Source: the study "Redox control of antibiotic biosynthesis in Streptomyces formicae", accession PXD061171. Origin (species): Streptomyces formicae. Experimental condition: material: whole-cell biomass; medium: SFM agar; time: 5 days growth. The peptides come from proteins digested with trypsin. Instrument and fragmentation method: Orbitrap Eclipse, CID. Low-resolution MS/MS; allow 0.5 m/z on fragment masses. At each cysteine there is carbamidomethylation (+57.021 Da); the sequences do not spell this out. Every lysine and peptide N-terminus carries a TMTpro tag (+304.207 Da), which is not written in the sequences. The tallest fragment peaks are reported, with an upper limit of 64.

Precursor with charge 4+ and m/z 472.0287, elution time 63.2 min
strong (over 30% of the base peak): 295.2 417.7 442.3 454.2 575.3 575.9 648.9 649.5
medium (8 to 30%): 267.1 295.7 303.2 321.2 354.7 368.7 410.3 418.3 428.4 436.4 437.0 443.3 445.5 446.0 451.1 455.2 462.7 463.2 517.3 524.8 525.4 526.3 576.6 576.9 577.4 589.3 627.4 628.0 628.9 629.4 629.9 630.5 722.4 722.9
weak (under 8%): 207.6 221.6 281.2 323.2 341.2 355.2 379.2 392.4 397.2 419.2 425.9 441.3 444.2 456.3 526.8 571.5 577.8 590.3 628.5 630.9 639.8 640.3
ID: HFFTVDQVKR
Conf.: 99%
Competing matches: n/a
Modifications: only the fixed ones
Chemical formula: C75[13C]14H139N19[15N]4O21
Share of listed intensity explained: 38%
Bonds covered: 5 of 9
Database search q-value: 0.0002
Neutral mass: 1884.086 Da
Order not shown by the fragments: V5-D6, Q7-R10
Annotation: y4 2+ 417.7 | y6 2+ 524.8 | y7 2+ 575.3 | y8 2+ 648.9 | y9 2+ 722.4 | b1 442.3 | b2 589.3 | b2 2+ 295.2 | b3 2+ 368.7 | b6 2+ 526.3 | b1 M+1 443.3